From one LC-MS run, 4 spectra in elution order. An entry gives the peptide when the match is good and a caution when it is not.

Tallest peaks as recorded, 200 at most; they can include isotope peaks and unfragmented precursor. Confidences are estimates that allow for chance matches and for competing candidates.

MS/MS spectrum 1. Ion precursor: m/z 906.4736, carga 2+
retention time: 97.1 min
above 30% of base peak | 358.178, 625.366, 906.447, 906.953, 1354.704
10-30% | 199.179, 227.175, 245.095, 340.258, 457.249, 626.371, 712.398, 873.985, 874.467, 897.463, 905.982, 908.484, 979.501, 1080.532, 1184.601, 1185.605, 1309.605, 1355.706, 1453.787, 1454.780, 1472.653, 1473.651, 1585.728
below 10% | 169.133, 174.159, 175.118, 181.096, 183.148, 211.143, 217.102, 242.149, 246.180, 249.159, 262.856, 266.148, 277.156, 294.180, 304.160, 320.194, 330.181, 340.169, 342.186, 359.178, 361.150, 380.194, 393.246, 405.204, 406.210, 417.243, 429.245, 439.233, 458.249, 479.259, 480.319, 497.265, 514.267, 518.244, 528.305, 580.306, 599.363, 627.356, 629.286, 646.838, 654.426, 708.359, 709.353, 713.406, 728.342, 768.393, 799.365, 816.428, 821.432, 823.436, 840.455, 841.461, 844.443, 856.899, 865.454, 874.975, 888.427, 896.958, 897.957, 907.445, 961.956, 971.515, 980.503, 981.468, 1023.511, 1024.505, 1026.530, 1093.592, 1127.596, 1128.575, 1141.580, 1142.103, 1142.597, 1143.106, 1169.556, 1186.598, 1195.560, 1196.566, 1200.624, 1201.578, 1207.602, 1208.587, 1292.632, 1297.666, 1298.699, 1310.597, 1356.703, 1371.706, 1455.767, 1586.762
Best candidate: M[+15.9949]PIVGLGTWQSPPGQVK via the M+1 peak - 95%
PTMs: oxidation on M1
Order taken from the database: M1-P2, P13-Q15, V16-K17
Peak labels: 181.096 = b2-CH4SO, 183.148 = int(PI-CO), 211.143 = int(PI), 217.102 = a2, 245.095 = b2, 246.180 = y2, 294.180 = b3-CH4SO, 330.181 = a3, 340.169 = b3-H2O, 358.178 = b3, 380.194 = int(PPGQ), 393.246 = b4-CH4SO, 439.233 = b4-H2O, 457.249 = b4, 458.249 = b4 isotope, 479.259 = int(PPGQV), 480.319 = int(PIVGL), 514.267 = b5, 528.305 = y5, 625.366 = y6, 626.371 = y6 isotope, 627.356 = b6, 712.398 = y7, 713.406 = y7 isotope, 823.436 = y8-NH3, 840.455 = y8, 841.461 = y8 isotope, 896.958 = precursor-H2O++, 897.463 = precursor-NH3++, 897.957 = precursor-NH3++ isotope, 905.982 = precursor++, 971.515 = b9, 1026.530 = y9, 1127.596 = y10, 1169.556 = b11-NH3, 1184.601 = y11, 1185.605 = y11 isotope, 1297.666 = y12, 1354.704 = y13, 1355.706 = y13 isotope, 1356.703 = y13 2nd isotope, 1453.787 = y14, 1454.780 = y14 isotope

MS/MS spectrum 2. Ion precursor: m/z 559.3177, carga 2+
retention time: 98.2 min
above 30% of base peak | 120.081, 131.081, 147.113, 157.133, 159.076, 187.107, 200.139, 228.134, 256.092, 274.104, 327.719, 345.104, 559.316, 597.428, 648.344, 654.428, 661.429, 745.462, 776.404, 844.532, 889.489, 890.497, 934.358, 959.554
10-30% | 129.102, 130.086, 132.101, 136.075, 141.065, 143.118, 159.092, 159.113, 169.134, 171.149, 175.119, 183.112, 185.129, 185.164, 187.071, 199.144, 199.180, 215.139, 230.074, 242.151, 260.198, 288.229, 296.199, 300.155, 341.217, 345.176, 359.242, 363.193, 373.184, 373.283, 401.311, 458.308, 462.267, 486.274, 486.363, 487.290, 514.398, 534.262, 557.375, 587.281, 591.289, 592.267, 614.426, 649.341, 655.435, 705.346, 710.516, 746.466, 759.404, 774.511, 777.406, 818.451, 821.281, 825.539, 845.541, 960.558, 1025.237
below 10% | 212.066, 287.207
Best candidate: ASDVMQLLLK - 99%
PTMs: none
Order taken from the database: A1-S2
Peak labels: 129.102 = y1-H2O, 130.086 = y1-NH3, 131.081 = a2, 141.065 = b2-H2O, 147.113 = y1, 159.076 = b2, 256.092 = b3-H2O, 260.198 = y2, 274.104 = b3, 373.283 = y3, 486.274 = int(MQLL), 486.363 = y4, 559.316 = precursor++, 614.426 = y5, 745.462 = y6, 746.466 = y6 isotope, 844.532 = y7, 845.541 = y7 isotope, 959.554 = y8, 960.558 = y8 isotope

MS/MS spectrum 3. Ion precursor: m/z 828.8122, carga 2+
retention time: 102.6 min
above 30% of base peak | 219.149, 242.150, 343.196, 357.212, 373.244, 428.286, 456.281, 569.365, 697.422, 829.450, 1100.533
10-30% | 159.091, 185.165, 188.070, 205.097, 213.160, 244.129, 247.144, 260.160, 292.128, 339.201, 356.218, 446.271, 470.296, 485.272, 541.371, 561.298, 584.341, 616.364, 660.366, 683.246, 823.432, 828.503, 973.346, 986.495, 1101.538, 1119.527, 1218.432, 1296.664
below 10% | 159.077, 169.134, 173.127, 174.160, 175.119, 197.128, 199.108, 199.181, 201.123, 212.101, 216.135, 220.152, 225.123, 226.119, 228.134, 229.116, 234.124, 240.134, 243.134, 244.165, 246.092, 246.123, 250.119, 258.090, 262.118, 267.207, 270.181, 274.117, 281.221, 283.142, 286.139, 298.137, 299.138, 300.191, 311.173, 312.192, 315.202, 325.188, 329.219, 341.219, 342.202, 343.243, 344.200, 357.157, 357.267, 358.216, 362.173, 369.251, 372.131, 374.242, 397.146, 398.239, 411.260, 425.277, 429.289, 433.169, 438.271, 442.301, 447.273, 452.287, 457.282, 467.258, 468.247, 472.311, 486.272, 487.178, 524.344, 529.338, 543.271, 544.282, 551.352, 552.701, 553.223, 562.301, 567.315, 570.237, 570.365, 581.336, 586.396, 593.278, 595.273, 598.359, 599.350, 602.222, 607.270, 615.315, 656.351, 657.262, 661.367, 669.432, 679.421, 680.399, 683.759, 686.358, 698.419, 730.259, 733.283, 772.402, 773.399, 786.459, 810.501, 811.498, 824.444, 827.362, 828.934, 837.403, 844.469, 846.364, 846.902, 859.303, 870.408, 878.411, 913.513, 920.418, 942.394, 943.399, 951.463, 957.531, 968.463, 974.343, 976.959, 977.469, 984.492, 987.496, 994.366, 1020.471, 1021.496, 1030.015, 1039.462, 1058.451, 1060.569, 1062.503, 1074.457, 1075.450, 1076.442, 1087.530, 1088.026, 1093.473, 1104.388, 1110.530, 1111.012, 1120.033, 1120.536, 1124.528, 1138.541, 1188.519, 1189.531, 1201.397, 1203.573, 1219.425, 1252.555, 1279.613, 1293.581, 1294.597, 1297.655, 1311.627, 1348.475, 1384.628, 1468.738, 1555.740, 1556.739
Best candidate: C[+57.0215]PNPTC[+57.0215]ENMNFSW - 90%
PTMs: carbamidomethylation on C1 and carbamidomethylation on C6
Order taken from the database: C1-P2, P4-T5
Peak labels: 159.091 = imm(W), 205.097 = y1, 258.090 = b2, 274.117 = y2-H2O, 292.128 = y2, 372.131 = b3, 570.237 = b5, 730.259 = b6, 859.303 = b7, 973.346 = b8, 974.343 = b8 isotope, 1104.388 = b9, 1201.397 = b10-NH3, 1218.432 = b10, 1219.425 = b10 isotope, 1348.475 = b11-NH3

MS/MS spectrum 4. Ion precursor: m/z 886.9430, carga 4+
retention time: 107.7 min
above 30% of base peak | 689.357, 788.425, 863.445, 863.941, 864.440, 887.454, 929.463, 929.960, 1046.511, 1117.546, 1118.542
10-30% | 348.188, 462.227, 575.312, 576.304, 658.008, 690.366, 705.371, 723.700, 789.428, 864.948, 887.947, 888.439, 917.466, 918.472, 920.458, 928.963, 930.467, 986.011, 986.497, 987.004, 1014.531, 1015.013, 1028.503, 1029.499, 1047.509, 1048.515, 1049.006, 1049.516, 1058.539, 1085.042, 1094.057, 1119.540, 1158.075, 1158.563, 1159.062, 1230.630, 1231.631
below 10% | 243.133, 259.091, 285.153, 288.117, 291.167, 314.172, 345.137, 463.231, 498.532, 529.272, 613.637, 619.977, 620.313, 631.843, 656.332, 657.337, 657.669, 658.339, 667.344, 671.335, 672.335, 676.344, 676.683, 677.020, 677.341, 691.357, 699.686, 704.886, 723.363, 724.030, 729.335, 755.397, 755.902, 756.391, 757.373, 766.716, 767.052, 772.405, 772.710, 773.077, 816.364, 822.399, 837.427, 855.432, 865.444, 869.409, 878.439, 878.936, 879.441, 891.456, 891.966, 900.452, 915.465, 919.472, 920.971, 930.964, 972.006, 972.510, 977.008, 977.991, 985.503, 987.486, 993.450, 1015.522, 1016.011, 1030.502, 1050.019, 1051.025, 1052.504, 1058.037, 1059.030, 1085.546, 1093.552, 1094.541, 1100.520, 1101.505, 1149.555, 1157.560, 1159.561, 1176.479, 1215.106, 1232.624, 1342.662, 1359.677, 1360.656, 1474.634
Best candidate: TIGTKPVAHIDQ[+0.9840]FTTDMLGSAELAEEVNLNGSGK - 65% or TIGTKPVAHIDQFTTDMLGSAELAEEVNLNGSGK via the M+1 peak - 15% or another sequence or form - 20%
A deamidated peptide is hard to tell from a heavier isotope of the unmodified one.
Peak labels, assuming the first: 243.133 = int(EL), 259.091 = int(EE), 288.117 = int(SAE), 291.167 = y3, 314.172 = int(AEL), 348.188 = y4, 462.227 = y5, 463.231 = y5 isotope, 575.312 = y6, 576.304 = b16+++, 619.977 = b17+++, 620.313 = b17+++ isotope, 631.843 = b12++, 671.335 = y7-H2O, 672.335 = y7-NH3, 689.357 = y7, 690.366 = y7 isotope, 705.371 = b13++, 755.902 = b14++, 788.425 = y8, 789.428 = y8 isotope, 855.432 = b16-NH3++, 863.941 = b16++, 864.440 = b16++ isotope, 864.948 = b16++ 2nd isotope, 865.444 = b16++ 3rd isotope, 900.452 = y9-NH3, 917.466 = y9, 918.472 = y9 isotope, 919.472 = y9 2nd isotope, 920.458 = b17-H2O++, 929.463 = b17++, 929.960 = b17++ isotope, 930.467 = b17++ 2nd isotope, 930.964 = b17++ 3rd isotope, 977.008 = b18-H2O++, 986.011 = b18++, 1028.503 = b29+++, 1046.511 = y10, 1047.509 = y10 isotope, 1048.515 = y10 2nd isotope, 1049.516 = y10 3rd isotope, 1058.037 = b20++, 1058.539 = b20++ isotope, 1085.042 = b21-NH3++, 1085.546 = b21-NH3++ isotope, 1093.552 = b21++, 1094.057 = b21++ isotope, 1100.520 = y11-NH3, 1117.546 = y11, 1118.542 = y11 isotope, 1119.540 = y11 2nd isotope, 1149.555 = b22-NH3++, 1158.075 = b22++, 1230.630 = y12, 1231.631 = y12 isotope, 1232.624 = y12 2nd isotope, 1342.662 = y13-NH3, 1359.677 = y13

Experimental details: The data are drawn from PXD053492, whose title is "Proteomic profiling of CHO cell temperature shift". Sample origin: Cricetulus griseus. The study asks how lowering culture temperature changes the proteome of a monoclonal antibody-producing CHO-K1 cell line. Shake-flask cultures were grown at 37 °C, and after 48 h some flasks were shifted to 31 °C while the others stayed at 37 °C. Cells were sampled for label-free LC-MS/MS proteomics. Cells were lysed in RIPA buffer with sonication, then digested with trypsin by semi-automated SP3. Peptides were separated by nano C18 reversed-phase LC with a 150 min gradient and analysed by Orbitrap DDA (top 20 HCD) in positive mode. The sample: strain: CHO-K1 (monoclonal antibody producing); material: cells; medium: SFM-II; treatment: temperature shift to 31 °C. The protein sample was treated with trypsin for digestion. The peptide ions were fragmented by HCD; the mass spectrometer was Orbitrap Eclipse.